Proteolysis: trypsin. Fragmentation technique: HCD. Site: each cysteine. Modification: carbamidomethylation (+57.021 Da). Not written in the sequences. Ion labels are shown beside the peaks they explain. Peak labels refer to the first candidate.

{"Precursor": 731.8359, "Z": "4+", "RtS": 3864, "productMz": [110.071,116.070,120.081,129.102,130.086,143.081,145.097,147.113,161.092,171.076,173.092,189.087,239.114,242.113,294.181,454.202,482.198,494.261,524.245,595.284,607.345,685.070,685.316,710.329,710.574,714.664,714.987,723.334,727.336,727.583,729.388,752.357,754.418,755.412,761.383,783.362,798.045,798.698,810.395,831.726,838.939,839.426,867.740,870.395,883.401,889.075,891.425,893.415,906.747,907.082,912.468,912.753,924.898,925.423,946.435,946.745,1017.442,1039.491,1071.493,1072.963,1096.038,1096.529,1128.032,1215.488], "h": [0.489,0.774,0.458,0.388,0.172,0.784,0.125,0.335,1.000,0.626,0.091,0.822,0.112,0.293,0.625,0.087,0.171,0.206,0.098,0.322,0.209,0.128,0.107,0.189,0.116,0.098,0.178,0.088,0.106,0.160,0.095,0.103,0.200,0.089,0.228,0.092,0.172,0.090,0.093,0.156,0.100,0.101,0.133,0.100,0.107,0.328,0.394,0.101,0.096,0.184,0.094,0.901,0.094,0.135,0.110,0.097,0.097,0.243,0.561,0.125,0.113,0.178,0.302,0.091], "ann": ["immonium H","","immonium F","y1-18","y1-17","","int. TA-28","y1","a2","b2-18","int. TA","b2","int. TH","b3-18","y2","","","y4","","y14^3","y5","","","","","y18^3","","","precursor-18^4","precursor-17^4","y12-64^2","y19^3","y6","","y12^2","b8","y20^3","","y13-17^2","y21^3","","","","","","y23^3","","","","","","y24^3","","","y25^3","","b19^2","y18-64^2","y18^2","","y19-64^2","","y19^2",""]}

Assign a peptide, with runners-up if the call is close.
- STAGDTHLGGEDFDNRM[Oxidation]VNHFIAEFK: 99%